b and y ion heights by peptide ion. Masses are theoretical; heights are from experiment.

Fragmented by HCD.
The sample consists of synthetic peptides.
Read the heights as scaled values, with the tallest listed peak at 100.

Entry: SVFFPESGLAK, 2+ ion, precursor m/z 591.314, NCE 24
(187.108;25) b2
(334.176;35) b3
(351.195;20) y7++
(424.729;5) y8++
(475.287;2) y5
(481.245;7) b4
(498.263;10) y9++
(604.330;2) y6
(701.383;100) y7
(848.451;34) y8
(995.520;53) y9

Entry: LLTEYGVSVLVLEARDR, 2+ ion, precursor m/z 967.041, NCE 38
(175.119;100) y1
(227.175;71) b2
(290.146;12) y2
(328.223;42) b3
(457.266;10) b4
(517.284;14) y4
(628.870;9) y11++
(657.380;10) y12++
(738.912;28) y13++
(853.957;40) y15++
(858.479;11) y7
(910.499;11) y16++
(1157.664;33) y10
(1313.754;9) y12
(1416.798;11) b13

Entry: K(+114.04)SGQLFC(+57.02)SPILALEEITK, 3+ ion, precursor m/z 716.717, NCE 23
(147.113;4) y1
(248.160;9) y2
(314.674;2) b5++
(330.177;3) b2
(361.245;4) y3
(366.711;1) y6++
(388.208;13) b6++
(402.229;1) y7++
(458.771;11) y8++
(468.224;18) b7++
(490.287;10) y4
(511.740;24) b8++
(515.257;8) b4
(560.266;16) b9++
(563.840;100) y10++
(607.356;28) y11++
(616.808;36) b10++
(619.330;30) y5
(628.341;33) b5
(673.350;34) b11++
(687.371;16) y12++
(708.869;26) b12++
(732.414;49) y6
(760.905;7) y13++
(765.411;7) b13++
(775.410;33) b6
(803.451;83) y7
(817.447;2) y14++
(829.932;4) b14++
(894.453;5) b15++
(909.987;1) y16++
(916.535;60) y8
(935.440;19) b7
(950.995;3) b16++
(1001.519;4) b17++
(1022.472;39) b8
(1029.619;11) y9
(1126.672;56) y10
(1213.704;22) y11
(1232.609;9) b10
(1373.734;8) y12

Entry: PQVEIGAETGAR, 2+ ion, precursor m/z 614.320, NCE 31
(175.119;4) y1
(226.119;64) b2
(303.178;2) y3
(325.187;24) b3
(404.225;6) y4
(454.230;24) b4
(533.268;5) y5
(565.794;5) y11++
(567.314;12) b5
(604.305;8) y6
(624.335;2) b6
(661.326;58) y7
(695.372;1) b7
(774.410;34) y8
(824.415;2) b8
(903.453;58) y9
(1002.521;100) y10
(1130.580;10) y11

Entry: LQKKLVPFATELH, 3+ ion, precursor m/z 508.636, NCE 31
(156.077;61) y1
(242.150;22) b2
(269.161;24) y2
(285.648;1) y5++
(306.216;2) b5++
(355.750;18) b6++
(370.245;2) b3
(398.203;7) y3
(404.276;6) b7++
(407.708;100) y7++
(457.243;2) y8++
(477.810;5) b8++
(498.340;5) b4
(499.251;24) y4
(513.329;4) b9++
(563.853;1) b10++
(570.288;51) y5
(577.832;3) y10++
(611.424;10) b5
(628.374;3) b11++
(641.880;12) y11++
(705.909;3) y12++
(710.492;30) b6
(717.357;26) y6
(814.409;35) y7
(913.478;2) y8
(1026.562;2) y9